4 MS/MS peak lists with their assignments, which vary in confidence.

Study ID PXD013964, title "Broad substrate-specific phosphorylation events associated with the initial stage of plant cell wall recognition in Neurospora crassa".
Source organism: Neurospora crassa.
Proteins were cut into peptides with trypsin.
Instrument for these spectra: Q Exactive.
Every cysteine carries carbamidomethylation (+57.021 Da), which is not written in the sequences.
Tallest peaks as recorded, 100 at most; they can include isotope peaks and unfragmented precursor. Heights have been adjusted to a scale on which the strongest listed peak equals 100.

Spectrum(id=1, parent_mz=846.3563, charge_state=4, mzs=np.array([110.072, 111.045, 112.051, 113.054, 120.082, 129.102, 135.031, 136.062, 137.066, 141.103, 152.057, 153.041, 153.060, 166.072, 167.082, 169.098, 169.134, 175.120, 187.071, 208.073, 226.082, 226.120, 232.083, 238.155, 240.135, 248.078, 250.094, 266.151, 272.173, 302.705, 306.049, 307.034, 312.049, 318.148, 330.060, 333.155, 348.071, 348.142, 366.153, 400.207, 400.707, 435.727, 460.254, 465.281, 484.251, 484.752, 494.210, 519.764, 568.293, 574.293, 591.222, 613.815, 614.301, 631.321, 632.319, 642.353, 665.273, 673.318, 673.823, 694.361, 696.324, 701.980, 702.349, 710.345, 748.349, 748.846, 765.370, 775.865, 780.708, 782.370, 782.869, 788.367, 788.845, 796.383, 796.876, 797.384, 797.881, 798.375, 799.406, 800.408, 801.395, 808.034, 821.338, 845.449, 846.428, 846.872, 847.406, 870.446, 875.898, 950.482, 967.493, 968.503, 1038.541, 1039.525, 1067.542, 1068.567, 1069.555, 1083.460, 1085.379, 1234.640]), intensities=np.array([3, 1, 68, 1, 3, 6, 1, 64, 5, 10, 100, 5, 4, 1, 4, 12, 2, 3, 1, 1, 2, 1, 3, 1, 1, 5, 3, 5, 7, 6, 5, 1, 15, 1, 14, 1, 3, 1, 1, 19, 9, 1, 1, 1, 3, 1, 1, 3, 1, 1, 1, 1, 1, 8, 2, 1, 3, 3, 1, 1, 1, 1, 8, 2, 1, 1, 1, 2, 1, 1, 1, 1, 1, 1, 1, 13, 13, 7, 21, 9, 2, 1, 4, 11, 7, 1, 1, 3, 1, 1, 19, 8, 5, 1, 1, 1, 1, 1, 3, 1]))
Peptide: NNHQNGSS[Phospho]PS[Phospho]PPSSNTSKS[Phospho]PVAPAPAGNSTPR
How sure: very low
Close rivals: NNHQNGS[Phospho]SPS[Phospho]PPSSNTSKS[Phospho]PVAPAPAGNSTPR (very low)
These differ only in where the modification sits.
Peak annotations (top candidate): 110.072 immonium H; 175.120 y1+; 226.120 int(PAG); 240.135 int(APA); 266.151 int(PAP); 272.173 y2+; 348.142 b3-H2O+; 366.153 b3+; 400.207 y8++; 400.707 y8++ iso1; 435.727 y9++; 460.254 y4+; 484.251 y10++; 484.752 y10++ iso1; 494.210 b4+; 519.764 y11++; 574.293 y5+; 591.222 b5-NH3+; 614.301 y6-NH3+; 631.321 y6+; 632.319 y6+ iso1; 665.273 b6+; 702.349 y7+; 765.370 y15++; 782.370 y8-NH3+; 799.406 y8+; 800.408 y8+ iso1; 821.338 b8-H3PO4+; 870.446 y9+; 950.482 y10-NH3+; 967.493 y10+; 968.503 y10+ iso1; 1038.541 y11+; 1085.379 b10-H3PO4+; 1234.640 y13+

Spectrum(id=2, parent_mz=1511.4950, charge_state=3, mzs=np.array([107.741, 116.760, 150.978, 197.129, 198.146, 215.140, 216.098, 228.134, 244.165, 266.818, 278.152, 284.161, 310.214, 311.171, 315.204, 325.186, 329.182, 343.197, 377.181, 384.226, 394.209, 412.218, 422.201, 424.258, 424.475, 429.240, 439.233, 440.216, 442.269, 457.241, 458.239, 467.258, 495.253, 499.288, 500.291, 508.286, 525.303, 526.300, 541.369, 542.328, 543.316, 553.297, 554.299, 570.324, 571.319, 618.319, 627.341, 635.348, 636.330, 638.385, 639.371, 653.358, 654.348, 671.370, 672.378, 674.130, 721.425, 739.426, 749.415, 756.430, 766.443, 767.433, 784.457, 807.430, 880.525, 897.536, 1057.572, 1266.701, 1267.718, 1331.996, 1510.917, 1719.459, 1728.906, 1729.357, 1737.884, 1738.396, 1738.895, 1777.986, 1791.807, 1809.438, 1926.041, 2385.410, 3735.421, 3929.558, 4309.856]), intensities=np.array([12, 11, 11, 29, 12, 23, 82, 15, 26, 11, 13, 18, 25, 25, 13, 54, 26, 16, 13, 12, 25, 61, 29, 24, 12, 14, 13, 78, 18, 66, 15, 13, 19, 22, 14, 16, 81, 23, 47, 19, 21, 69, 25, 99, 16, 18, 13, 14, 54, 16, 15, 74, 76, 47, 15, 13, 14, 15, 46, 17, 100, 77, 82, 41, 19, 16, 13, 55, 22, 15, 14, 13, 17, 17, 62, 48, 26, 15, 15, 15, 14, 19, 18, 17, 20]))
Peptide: AGITNITLICPPTAQQAIQTALNTNPFLTSLPYPRPDLLAPK picked at isotope +2
How sure: fairly high
Peak annotations: 197.129 int(IT-H2O); 215.140 int(IT); 216.098 int(TN); 228.134 int(NI); 244.165 y2+; 311.171 int(ITN-H2O); 315.204 y3+; 325.186 b4-H2O+; 329.182 int(ITN); 343.197 b4+; 439.233 b5-H2O+; 440.216 b5-NH3+; 457.241 b5+; 495.253 int(PPTAQ); 541.369 y5+; 542.328 a6+; 553.297 b6-NH3+; 554.299 b6-NH3+ iso1; 570.324 b6+; 638.385 y6-H2O+; 639.371 y6-NH3+; 653.358 b7-H2O+; 654.348 b7-NH3+; 671.370 b7+; 672.378 b7+ iso1; 766.443 b8-H2O+; 767.433 b8-NH3+; 784.457 b8+; 880.525 b9-NH3+; 897.536 b9+; 1057.572 b10+; 1266.701 y11+; 1728.906 y32-NH3++

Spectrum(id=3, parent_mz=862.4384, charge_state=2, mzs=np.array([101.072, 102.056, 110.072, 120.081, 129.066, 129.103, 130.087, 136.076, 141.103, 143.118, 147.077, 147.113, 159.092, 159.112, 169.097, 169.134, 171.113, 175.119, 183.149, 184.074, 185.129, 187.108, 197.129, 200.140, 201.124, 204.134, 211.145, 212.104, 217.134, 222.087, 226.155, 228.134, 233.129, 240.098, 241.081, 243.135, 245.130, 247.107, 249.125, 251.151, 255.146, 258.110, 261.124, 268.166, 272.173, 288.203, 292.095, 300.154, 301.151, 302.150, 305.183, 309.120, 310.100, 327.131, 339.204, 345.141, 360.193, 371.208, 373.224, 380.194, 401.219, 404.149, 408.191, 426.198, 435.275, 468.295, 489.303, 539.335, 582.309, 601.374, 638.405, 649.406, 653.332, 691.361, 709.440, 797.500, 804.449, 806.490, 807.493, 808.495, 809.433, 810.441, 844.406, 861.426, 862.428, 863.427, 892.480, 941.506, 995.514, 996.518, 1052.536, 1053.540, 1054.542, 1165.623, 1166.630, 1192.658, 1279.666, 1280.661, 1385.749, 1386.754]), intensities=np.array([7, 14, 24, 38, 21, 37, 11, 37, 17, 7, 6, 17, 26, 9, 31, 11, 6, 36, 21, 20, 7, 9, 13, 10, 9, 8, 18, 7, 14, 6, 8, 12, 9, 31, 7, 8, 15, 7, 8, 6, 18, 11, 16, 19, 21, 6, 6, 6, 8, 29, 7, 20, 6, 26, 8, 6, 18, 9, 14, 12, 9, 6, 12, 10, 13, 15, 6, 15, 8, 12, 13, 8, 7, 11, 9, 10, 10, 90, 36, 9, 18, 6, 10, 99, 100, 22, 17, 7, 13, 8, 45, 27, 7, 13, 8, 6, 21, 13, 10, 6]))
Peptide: EQSVNLGWCTIFLR picked at isotope +1
How sure: high
Peak annotations: 101.072 immonium Q; 102.056 a1+; 120.081 immonium F; 159.092 immonium W; 175.119 y1+; 240.098 b2-H2O+; 241.081 b2-NH3+; 258.110 b2+; 288.203 y2+; 301.151 int(SVN); 327.131 b3-H2O+; 345.141 b3+; 426.198 b4-H2O+; 435.275 y3+; 649.406 y5+; 653.332 b6-H2O+; 809.433 y6+; 810.441 y6+ iso1; 995.514 y7+; 996.518 y7+ iso1; 1052.536 y8+; 1053.540 y8+ iso1; 1054.542 y8+ iso2; 1165.623 y9+; 1166.630 y9+ iso1; 1279.666 y10+; 1280.661 y10+ iso1

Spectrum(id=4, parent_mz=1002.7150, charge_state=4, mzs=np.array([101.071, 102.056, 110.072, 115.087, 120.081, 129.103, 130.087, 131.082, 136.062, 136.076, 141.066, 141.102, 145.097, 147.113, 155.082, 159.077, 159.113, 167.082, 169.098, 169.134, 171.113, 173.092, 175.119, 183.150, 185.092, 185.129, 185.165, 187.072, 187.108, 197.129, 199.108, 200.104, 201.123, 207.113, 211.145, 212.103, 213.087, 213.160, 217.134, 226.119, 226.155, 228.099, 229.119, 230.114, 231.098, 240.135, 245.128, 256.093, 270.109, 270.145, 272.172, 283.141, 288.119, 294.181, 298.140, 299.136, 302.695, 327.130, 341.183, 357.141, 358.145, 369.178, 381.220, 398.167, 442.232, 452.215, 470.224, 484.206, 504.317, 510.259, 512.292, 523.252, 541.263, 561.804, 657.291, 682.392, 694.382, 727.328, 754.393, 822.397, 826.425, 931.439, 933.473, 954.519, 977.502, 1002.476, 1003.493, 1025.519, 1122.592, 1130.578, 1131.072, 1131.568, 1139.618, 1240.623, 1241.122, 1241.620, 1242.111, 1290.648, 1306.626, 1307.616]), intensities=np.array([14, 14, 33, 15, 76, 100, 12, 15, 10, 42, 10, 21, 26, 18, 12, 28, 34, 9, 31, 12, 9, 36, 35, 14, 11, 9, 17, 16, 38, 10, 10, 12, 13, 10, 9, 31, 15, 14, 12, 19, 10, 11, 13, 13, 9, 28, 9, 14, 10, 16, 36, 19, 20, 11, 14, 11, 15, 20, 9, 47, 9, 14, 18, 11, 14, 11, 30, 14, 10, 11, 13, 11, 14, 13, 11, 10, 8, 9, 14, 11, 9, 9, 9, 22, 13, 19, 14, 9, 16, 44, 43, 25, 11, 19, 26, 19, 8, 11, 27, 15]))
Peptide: TADS[Phospho]IADASAASGTEVGYPNGHLGHLKPEEQEALESFK picked at isotope +1
How sure: very low
Close rivals: TADSIADAS[Phospho]AASGTEVGYPNGHLGHLKPEEQEALESFK picked at isotope +1 (very low); TADSIADASAAS[Phospho]GTEVGYPNGHLGHLKPEEQEALESFK picked at isotope +1 (very low); TADSIADASAASGT[Phospho]EVGYPNGHLGHLKPEEQEALESFK picked at isotope +1 (very low)
These differ only in where the modification sits.
Peak annotations (top candidate): 101.071 immonium Q; 102.056 immonium E; 110.072 immonium H; 120.081 immonium F; 129.103 y1-H2O+; 130.087 y1-NH3+; 136.076 immonium Y; 145.097 a2+; 147.113 y1+; 155.082 b2-H2O+; 173.092 b2+; 212.103 int(ASA-H2O); 230.114 int(ASA); 270.109 b3-H2O+; 288.119 b3+; 294.181 y2+; 357.141 b4-H3PO4+; 358.145 b4-H3PO4+ iso1; 381.220 y3+; 442.232 int(QEAL); 470.224 b5-H3PO4+; 484.206 int(PEEQ); 510.259 y4+; 541.263 b6-H3PO4+; 694.382 y6+; 727.328 b8-H3PO4+; 933.473 y8-H2O+; 1002.476 precursor++++; 1130.578 y20++; 1131.072 y20++ iso1; 1131.568 y20++ iso2; 1240.623 y22++; 1241.122 y22++ iso1; 1241.620 y22++ iso2; 1242.111 y22++ iso3; 1306.626 y11+